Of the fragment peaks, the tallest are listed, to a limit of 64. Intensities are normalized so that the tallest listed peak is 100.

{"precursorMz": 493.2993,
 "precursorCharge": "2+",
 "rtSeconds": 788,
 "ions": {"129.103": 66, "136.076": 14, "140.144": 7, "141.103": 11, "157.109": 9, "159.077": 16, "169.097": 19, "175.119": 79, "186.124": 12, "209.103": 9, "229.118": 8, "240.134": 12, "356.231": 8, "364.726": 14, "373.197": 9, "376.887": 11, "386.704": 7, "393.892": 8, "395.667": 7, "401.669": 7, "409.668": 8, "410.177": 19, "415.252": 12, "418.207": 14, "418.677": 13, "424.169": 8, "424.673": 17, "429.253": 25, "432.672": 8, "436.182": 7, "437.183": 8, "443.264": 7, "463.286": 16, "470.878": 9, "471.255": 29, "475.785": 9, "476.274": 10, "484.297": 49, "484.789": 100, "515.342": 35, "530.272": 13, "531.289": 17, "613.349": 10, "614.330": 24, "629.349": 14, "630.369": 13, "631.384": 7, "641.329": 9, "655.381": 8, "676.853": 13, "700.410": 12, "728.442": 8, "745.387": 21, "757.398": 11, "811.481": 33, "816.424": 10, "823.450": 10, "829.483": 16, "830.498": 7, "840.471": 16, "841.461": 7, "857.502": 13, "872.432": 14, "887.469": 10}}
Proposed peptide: KGAVDAIRR (99%)
PTMs: none; Molecular formula: C41H76N16O12; Calculated mass: 984.5829 Da; Error: +1.2 ppm; Intensity explained: 45%; Bonds covered: 6 of 8; Measured neutral mass: 984.584 Da; Stretches of unproven order: A3-V4, A6-I7
Marked peaks: y1 at 175.119 | y4 at 515.342 | y5 at 630.369 | y8 at 857.502 | y8++ at 429.253 | b2 at 186.124 | b4 at 356.231 | b5 at 471.255 | b7 at 655.381 | b8 at 811.481 | y1-H2O at 157.109 | y5-NH3 at 613.349 | y8-NH3 at 840.471 | b2-NH3 at 169.097 | b3-NH3 at 240.134 | a5 at 443.264 | prec-H2O++ at 484.297 | prec-NH3++ at 484.789

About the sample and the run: The sample was digested using trypsin. Instrument and fragmentation method: LTQ Orbitrap Elite, HCD.